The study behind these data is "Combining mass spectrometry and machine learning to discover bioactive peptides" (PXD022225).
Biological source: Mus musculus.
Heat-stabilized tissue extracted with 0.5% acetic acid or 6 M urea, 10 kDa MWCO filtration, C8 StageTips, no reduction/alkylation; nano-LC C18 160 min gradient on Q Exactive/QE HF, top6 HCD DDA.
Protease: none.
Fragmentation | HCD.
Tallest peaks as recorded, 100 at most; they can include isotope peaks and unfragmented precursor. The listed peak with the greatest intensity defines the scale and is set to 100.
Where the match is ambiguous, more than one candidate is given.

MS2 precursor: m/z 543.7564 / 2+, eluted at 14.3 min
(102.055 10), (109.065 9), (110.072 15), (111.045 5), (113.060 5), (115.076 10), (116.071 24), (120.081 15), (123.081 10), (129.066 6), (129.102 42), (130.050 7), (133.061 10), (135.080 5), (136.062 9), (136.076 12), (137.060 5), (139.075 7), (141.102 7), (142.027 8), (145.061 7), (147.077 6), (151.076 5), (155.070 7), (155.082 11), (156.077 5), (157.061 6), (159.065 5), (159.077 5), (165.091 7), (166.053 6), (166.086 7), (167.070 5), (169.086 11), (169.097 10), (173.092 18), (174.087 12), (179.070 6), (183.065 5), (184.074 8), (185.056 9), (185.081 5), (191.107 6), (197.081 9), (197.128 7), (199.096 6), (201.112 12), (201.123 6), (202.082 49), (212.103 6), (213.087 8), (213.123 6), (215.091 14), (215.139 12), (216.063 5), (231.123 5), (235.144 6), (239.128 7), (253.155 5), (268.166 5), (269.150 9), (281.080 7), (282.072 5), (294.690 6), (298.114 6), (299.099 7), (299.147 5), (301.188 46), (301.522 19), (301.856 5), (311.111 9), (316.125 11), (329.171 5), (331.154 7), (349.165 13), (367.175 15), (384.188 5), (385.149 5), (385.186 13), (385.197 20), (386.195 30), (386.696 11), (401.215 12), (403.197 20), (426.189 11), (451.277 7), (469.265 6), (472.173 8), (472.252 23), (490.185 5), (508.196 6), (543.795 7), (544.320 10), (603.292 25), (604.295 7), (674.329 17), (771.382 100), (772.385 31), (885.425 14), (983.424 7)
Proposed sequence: NSNPAMAPRE
Assignment confidence: 99%
Modified residues: none
Precursor error: +5.4 ppm
Protein: Somatostatin (Sst, P60041)
Location: 91-100
Protein's organism: Mus musculus
Fragment matches: 401.215 y3, 472.252 y4, 603.292 y5, 674.329 y6, 771.382 y7, 386.195 y7^2+, 885.425 y8, 202.082 b2, 316.125 b3, 130.050 y1-H2O, 384.188 y3-NH3, 184.074 b2-H2O, 185.056 b2-NH3, 298.114 b3-H2O, 299.099 b3-NH3, 174.087 a2, 102.055 immonium E, 386.696 y7^2+ isotope, 604.295 y5 isotope, 772.385 y7 isotope